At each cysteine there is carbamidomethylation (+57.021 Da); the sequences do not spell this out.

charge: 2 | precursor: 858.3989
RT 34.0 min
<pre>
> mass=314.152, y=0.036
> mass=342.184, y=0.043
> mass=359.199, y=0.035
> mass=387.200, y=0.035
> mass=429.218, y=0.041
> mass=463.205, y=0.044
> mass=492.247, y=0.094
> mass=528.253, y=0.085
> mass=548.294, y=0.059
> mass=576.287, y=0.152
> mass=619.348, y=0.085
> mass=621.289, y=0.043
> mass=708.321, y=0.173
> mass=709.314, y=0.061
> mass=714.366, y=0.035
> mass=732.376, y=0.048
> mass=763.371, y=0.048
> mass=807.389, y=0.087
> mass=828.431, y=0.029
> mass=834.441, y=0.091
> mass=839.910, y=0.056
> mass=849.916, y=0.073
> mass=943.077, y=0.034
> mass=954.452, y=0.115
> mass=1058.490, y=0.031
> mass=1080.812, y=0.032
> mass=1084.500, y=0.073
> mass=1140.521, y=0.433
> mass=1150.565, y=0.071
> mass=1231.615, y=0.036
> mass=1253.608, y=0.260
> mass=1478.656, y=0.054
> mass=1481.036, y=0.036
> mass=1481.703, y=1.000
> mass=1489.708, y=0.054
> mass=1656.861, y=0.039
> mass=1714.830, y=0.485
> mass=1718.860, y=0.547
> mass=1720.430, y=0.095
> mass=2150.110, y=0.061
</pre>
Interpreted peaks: 314.152 b3-H2O | 342.184 PML internal | 429.218 SPML internal | 463.205 b4 | 492.247 y4 | 528.253 PMLGE internal | 548.294 a5 | 576.287 b5 | 621.289 y5 | 708.321 y6 | 807.389 y7 | 954.452 y8 | 1140.521 y10 | 1253.608 y11 | 1481.703 y13
Match: FSPMLGEFVSETESR - 99%
Elemental formula: C75H114N18O26S; Calculated mass: 1714.7872 Da; Bonds covered: 8 of 14; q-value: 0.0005; From protein: Fibrinogen alpha chain (FGA, P02671); Location: 533-547; Protein's organism: Homo sapiens; Precursor neutral mass: 1714.783 Da; Specificity: one end was not made by the enzyme; Residues whose order the peaks leave open: F1-S2, P3-M4, G6-E7, T12-R15

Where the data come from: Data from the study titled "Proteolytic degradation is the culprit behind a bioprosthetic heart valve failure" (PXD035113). The sample derives from Homo sapiens. Peptides were produced with trypsin as the protease. Analysis was carried out on maXis.